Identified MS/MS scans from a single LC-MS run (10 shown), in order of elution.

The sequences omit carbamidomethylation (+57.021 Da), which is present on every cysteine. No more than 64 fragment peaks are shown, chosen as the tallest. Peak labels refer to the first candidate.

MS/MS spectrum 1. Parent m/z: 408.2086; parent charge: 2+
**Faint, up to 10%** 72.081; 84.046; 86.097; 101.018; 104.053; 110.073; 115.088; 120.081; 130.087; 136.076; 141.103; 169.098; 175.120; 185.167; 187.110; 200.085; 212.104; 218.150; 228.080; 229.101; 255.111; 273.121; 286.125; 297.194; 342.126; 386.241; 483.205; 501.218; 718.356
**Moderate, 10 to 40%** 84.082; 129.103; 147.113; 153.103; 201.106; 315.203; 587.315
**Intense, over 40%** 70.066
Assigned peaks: 70.066 imm P, 84.082 imm K-NH3, 104.053 imm M, 129.103 y1-H2O, 130.087 y1-NH3, 141.103 int. AP-CO, 147.113 y1, 169.098 int. AP, 201.106 a2, 218.150 y2, 229.101 b2, 273.121 int. GGSA, 286.125 b3, 297.194 y3-H2O, 315.203 y3, 386.241 y4, 483.205 b6-H2O, 501.218 b6, 587.315 y7, 718.356 y8
Possible sequences:
1. PMGGSAPAK | 99%
PTMs: none; Chemical formula: C34H58N10O11S; Error: +2.4 ppm; Explained intensity: 75%; Protein: Cytoskeleton-associated protein 5 (CKAP5, Q14008); Observed mass: 814.403 Da; Residues the ladder does not order: G4-S5

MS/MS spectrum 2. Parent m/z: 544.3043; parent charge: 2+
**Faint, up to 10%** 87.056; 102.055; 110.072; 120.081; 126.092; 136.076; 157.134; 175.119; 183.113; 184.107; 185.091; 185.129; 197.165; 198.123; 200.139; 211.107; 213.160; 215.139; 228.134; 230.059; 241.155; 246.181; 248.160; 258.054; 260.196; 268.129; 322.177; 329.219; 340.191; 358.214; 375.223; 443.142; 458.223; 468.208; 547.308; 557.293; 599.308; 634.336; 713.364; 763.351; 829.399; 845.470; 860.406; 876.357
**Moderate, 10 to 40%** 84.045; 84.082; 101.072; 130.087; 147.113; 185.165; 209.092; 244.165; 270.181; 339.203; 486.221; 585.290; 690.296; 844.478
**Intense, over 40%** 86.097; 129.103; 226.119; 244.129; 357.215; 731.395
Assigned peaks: 84.045 imm E-H2O, 84.082 imm K-NH3, 86.097 imm L/I, 102.055 imm E, 129.103 y1-H2O, 130.087 y1-NH3, 147.113 y1, 185.091 int. PS, 226.119 b2-H2O, 244.129 b2, 246.181 y2, 329.219 a3, 339.203 b3-H2O, 357.215 b3, 375.223 y3, 486.221 int. PSTAE, 547.308 y5, 585.290 int. PSTAEV, 634.336 y6, 731.395 y7, 844.478 y8
Possible sequences:
1. DKLPSTAEVK | 99%
PTMs: none; Chemical formula: C47H82N12O17; Error: +1.8 ppm; Explained intensity: 67%; Protein: Nuclear factor NF-kappa-B p100 subunit (NFKB2, Q00653); Observed mass: 1086.594 Da; Residues the ladder does not order: D1-K2, T6-A7

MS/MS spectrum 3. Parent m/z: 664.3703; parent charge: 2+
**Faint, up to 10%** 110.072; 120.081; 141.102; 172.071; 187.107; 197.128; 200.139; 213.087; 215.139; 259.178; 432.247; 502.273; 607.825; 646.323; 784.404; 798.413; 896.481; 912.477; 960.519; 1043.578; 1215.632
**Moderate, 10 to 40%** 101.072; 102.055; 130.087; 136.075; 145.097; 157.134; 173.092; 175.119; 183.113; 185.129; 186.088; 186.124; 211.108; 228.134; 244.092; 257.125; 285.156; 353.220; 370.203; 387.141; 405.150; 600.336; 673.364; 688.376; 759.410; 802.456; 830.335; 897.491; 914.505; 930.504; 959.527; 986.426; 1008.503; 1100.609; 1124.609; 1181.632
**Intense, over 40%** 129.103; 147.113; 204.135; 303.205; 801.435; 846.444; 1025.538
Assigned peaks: 102.055 imm E, 129.103 y1-H2O, 130.087 y1-NH3, 147.113 y1, 172.071 int. NG, 186.124 y2-H2O, 187.107 y2-NH3, 200.139 a2, 204.135 y2, 211.108 b2-NH3, 228.134 b2, 244.092 int. EN, 285.156 b3, 303.205 y3, 432.247 y4, 607.825 y11++, 930.504 y8, 1008.503 b9-NH3, 1025.538 b9, 1043.578 y9, 1100.609 y10, 1124.609 b10, 1181.632 b11
Possible sequences:
1. LNGLENRVEVGK | 99%
PTMs: none; Chemical formula: C56H98N18O19; Error: +0.4 ppm; Explained intensity: 52%; Protein: Filamin-B (FLNB, O75369); Observed mass: 1326.726 Da; Residues the ladder does not order: E5-V8

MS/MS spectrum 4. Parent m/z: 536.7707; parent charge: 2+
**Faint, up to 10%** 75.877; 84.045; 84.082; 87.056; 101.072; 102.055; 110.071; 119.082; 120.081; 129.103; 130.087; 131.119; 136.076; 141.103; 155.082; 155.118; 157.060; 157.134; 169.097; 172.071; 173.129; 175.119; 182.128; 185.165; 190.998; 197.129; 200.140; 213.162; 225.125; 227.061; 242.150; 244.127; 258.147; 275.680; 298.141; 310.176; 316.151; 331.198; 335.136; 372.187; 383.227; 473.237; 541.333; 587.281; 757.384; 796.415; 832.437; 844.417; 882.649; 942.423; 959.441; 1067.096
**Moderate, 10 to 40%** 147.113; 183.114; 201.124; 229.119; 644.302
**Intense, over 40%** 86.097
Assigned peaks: 84.082 imm K-NH3, 86.097 imm L/I, 87.056 imm N, 129.103 y1-H2O, 130.087 y1-NH3, 136.076 imm Y, 147.113 y1, 172.071 int. GN, 201.124 a2, 229.119 b2, 298.141 b3-H2O, 310.176 y2, 316.151 b3, 335.136 int. GNY, 372.187 int. SIGN, 473.237 y3, 587.281 y4, 644.302 y5, 757.384 y6, 844.417 y7, 942.423 y8-NH3, 959.441 y8
Possible sequences:
1. LN[Deamidated]SIGNYYK | 99%
PTMs: deamidation on N2; Chemical formula: C49H73N11O16; Error: +3.0 ppm; Explained intensity: 72%; Protein: Delta(24)-sterol reductase (DHCR24, Q15392); Observed mass: 1071.527 Da; Residues the ladder does not order: none

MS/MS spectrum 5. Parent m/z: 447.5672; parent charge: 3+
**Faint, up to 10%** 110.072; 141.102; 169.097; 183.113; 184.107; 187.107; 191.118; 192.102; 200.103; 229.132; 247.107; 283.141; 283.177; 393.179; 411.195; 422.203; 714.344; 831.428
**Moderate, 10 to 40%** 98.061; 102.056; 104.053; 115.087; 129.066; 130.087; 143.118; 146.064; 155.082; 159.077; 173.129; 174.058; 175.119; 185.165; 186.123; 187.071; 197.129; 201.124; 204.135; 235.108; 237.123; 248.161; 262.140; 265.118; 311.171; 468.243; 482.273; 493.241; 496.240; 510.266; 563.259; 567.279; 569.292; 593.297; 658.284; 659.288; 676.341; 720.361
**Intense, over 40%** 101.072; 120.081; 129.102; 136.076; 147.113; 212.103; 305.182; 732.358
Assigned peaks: 101.072 a2, 129.066 b2, 129.102 y1-H2O, 130.087 y1-NH3, 136.076 imm Y, 141.102 int. AP-CO, 147.113 y1, 159.077 int. TG, 169.097 int. AP, 184.107 int. PN-CO, 186.123 y2-H2O, 187.107 y2-NH3, 200.103 b3, 204.135 y2, 212.103 int. PN, 237.123 int. YT-CO, 247.107 int. YT-H2O, 265.118 int. YT, 283.141 int. APN, 305.182 y3, 311.171 int. PNV, 411.195 b5, 468.243 y4, 482.273 a6, 493.241 b6-NH3, 510.266 b6, 569.292 y5, 714.344 y6-H2O, 732.358 y6, 831.428 y7
Possible sequences:
1. GAAPNVVYTYTGK | 99%
PTMs: none; Chemical formula: C61H93N15O19; Error: +1.9 ppm; Explained intensity: 63%; Protein: Cleavage and polyadenylation specificity factor subunit 6 (CPSF6, Q16630); Observed mass: 1339.680 Da; Residues the ladder does not order: G1-A2, P4-N5

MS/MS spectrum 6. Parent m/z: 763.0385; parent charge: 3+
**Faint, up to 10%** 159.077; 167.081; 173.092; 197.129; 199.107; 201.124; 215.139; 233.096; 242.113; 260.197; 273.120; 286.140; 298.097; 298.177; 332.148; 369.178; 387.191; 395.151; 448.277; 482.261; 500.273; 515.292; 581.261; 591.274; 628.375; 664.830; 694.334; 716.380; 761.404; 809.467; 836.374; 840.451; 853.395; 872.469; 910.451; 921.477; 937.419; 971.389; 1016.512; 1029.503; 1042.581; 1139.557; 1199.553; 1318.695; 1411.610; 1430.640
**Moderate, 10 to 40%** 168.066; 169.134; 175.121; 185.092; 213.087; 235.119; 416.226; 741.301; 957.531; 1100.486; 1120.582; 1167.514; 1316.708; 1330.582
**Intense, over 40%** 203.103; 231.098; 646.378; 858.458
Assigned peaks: 159.077 int. SA, 167.081 int. SP-H2O, 169.134 int. PV-CO, 185.092 int. SP, 197.129 int. PV, 199.107 int. PT, 203.103 a2, 213.087 b2-H2O, 215.139 int. TI, 231.098 b2, 235.119 int. PH, 260.197 y2, 286.140 int. PTS, 298.097 int. HC, 332.148 b3, 387.191 int. PTST, 395.151 int. PHC, 448.277 y4, 500.273 int. PTSTI, 591.274 int. PHCPV, 646.378 y6, 761.404 y7, 840.451 y8-H2O, 858.458 y8, 957.531 y9, 971.389 b9, 1120.582 y10, 1167.514 b11, 1316.708 y12, 1330.582 b12
Possible sequences:
1. TETSASPHCPVYVPDPTSTIK | 99%
PTMs: only the fixed ones; Chemical formula: C99H155N25O35S; Error: +4.3 ppm; Explained intensity: 70%; Protein: Tyrosine-protein kinase HCK (HCK, P08631); Observed mass: 2286.094 Da; Residues the ladder does not order: T1-E2, S4-C9, P10-V11, P16-T17, S18-T19, I20-K21

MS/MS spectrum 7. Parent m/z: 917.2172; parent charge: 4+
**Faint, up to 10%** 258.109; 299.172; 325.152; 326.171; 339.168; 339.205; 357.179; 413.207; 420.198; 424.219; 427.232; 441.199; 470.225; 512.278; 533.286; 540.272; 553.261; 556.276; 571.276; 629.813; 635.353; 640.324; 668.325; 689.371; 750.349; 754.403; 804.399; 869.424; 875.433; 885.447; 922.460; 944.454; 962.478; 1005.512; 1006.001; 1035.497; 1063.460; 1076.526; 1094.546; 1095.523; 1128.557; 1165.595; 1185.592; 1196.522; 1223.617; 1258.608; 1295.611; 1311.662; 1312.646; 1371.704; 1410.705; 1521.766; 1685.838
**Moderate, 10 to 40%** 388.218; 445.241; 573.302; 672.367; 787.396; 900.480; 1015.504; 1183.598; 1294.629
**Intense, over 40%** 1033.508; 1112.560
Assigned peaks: 299.172 int. QIG, 326.171 int. PDI, 339.168 int. EVQ-H2O, 339.205 int. PQI, 357.179 int. EVQ, 388.218 y4, 420.198 b4, 427.232 y5-H2O, 441.199 int. PDID, 445.241 y5, 533.286 b5, 556.276 y6-NH3, 573.302 y6, 629.813 b13++, 668.325 int. PDIDVQ, 672.367 y7, 689.371 b7, 787.396 y8, 804.399 b8, 875.433 b9, 885.447 b19-NH3++, 900.480 y9, 922.460 b20++, 944.454 b10-H2O, 962.478 b10, 1005.512 b22-H2O++, 1006.001 b22-NH3++, 1015.504 y10, 1033.508 b11, 1094.546 y11-H2O, 1095.523 y11-NH3, 1112.560 y11, 1128.557 b24++, 1165.595 y12-H2O, 1183.598 y12, 1258.608 b13, 1294.629 y13-NH3, 1311.662 y13, 1371.704 b14, 1410.705 y14, 1521.766 y15-H2O, 1685.838 b18
Possible sequences:
1. PQGHIGVDASAPQIGGSITGPSVEVQAPDIDVQGPGSK | 99%
PTMs: none; Chemical formula: C157H253N45O56; Error: +1.7 ppm; Explained intensity: 84%; Protein: Neuroblast differentiation-associated protein AHNAK (AHNAK, Q09666); Observed mass: 3664.840 Da; Residues the ladder does not order: P1-H4, G6-V7, P12-Q13, G15-I18, T19-G20, P21-E24, P35-K38

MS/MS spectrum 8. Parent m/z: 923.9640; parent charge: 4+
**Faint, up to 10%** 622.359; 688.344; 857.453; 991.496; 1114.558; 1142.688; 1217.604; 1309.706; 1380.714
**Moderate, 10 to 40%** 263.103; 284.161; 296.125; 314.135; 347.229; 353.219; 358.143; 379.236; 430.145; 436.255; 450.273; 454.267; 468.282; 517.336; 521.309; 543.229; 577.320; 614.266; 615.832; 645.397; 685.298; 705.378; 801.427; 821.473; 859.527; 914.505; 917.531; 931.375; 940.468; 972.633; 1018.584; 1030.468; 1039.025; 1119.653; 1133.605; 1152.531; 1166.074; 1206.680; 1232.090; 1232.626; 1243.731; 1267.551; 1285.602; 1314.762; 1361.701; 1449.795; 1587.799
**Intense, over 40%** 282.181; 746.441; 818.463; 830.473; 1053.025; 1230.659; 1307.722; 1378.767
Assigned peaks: 263.103 b2, 296.125 int. PDT-H2O, 314.135 int. PDT, 358.143 int. PEM, 577.320 y5, 615.832 y11++, 705.378 y6, 818.463 y7, 917.531 y8, 940.468 b17++, 1018.584 y9, 1053.025 b19++, 1114.558 b10, 1133.605 y10, 1166.074 b21++, 1230.659 y11, 1361.701 y12, 1587.799 y14
Possible sequences:
1. DFEPERVVAAPQRPGTEPQPEMPDTVLQSETLK picked at isotope +1 | 90%
PTMs: none; Chemical formula: C160H255N43O55S; Explained intensity: 32%; Protein: Mitochondrial proton/calcium exchanger protein (LETM1, O95202); Observed mass: 3691.827 Da (M+1 peak); Residues the ladder does not order: D1-F2, E3-A10, P11-E17, P18-Q19, P20-E21, S29-K33

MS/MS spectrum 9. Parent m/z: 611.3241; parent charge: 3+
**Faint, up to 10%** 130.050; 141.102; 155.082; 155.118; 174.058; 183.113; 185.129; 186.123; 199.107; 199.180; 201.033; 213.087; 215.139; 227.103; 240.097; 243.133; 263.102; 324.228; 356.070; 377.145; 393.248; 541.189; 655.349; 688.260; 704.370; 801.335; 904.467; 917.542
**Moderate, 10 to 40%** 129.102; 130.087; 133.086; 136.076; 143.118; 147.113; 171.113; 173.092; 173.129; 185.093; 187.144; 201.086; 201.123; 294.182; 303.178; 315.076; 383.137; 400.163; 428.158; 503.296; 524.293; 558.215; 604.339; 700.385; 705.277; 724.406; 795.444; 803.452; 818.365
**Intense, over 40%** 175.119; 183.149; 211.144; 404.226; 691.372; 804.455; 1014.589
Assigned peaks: 173.092 a2, 173.129 int. LS-CO, 175.119 y1, 183.113 int. LS-H2O, 183.149 int. IP-CO, 201.086 b2, 201.123 int. LS, 211.144 int. IP, 263.102 int. DF, 303.178 y3, 324.228 int. IPL, 377.145 int. NDF, 404.226 y4, 503.296 y5, 541.189 b5-NH3, 558.215 b5, 604.339 y6, 688.260 b6-NH3, 691.372 y7, 705.277 b6, 801.335 b7-NH3, 804.455 y8, 818.365 b7, 917.542 y9, 1014.589 y10
Possible sequences:
1. AEQNDFIPLLSTVTGAR | 99%
PTMs: none; Chemical formula: C80H130N22O27; Error: +1.6 ppm; Explained intensity: 57%; Protein: Epithelial sodium channel subunit alpha (SCNN1A, P37088); Observed mass: 1830.950 Da; Residues the ladder does not order: A1-E2, Q3-D5, G15-A16

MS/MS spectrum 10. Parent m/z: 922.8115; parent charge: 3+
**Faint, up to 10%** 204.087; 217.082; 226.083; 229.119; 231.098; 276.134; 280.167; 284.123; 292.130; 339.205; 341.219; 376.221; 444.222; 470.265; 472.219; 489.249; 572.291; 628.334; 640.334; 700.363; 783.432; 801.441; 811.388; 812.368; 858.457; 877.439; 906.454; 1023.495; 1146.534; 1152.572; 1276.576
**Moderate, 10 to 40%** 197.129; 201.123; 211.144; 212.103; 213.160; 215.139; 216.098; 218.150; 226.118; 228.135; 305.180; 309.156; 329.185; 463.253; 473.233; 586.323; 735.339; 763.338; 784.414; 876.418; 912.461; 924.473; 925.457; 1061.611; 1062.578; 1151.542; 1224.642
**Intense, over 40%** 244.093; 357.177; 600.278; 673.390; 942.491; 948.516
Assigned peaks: 197.129 int. LT-H2O, 201.123 y2-NH3, 211.144 int. IP, 212.103 int. PN, 215.139 int. LT, 216.098 a2, 218.150 y2, 226.083 b2-H2O, 226.118 int. QP, 228.135 int. NI, 244.093 b2, 276.134 int. FQ, 292.130 int. YQ, 305.180 y3, 309.156 int. PPN, 329.185 a3, 339.205 int. QPI, 357.177 b3, 376.221 y4, 463.253 y5, 470.265 b4, 472.219 int. PPNY, 600.278 int. PPNYQ, 640.334 b6-H2O, 673.390 y7, 763.338 int. PPNYQY, 783.432 y8-H2O, 784.414 y8-NH3, 801.441 y8, 811.388 b8-H2O, 812.368 b8-NH3, 912.461 y16++, 924.473 b9-H2O, 925.457 b9-NH3, 942.491 b9, 948.516 y9, 1061.611 y10, 1224.642 y11
Possible sequences:
1. NEILTSGNIPPNYQYIFQPISASAK picked at isotope +1 | 90%
PTMs: none; Chemical formula: C126H193N31O39; Explained intensity: 77%; Protein: Intermembrane lipid transfer protein VPS13C (VPS13C, Q709C8); Observed mass: 2765.413 Da (M+1 peak); Residues the ladder does not order: N1-E2, T5-I9, P10-Q14, P19-I20, A24-K25

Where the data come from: The sample under study is from Homo sapiens. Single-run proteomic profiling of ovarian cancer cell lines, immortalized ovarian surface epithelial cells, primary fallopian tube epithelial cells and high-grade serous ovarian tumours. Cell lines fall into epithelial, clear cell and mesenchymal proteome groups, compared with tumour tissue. Sample conditions: material: cell line; strain: CAOV3. Digestion protease: trypsin. The experiment used HCD for fragmentation.